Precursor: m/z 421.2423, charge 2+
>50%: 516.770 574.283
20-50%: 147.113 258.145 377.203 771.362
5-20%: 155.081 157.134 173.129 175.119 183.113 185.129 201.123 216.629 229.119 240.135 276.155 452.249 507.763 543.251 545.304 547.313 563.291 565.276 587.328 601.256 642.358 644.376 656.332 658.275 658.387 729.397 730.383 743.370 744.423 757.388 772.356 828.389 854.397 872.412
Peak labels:
| m/z | ion |
|---|---|
| 147.113 | y(1)+ |
| 155.081 | b(2)+ |
| 258.145 | y(2)-NH3+ |
| 744.423 | y(7)+ |
Top hit: PGVEAIQK
Confidence: tentative
Precursor neutral mass: 840.470 Da

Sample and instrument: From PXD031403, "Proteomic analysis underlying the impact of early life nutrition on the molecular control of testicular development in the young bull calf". The sample comes from Bos taurus. Testis tissue homogenized, digested with PreOmics iST kit; label-free DDA on Q Exactive HF-X with M-Class UPLC, C18 column, 85 min gradient. Conditions of this sample: material: testes parenchyma. The proteins were cleaved with trypsin. The fragments were produced by HCD.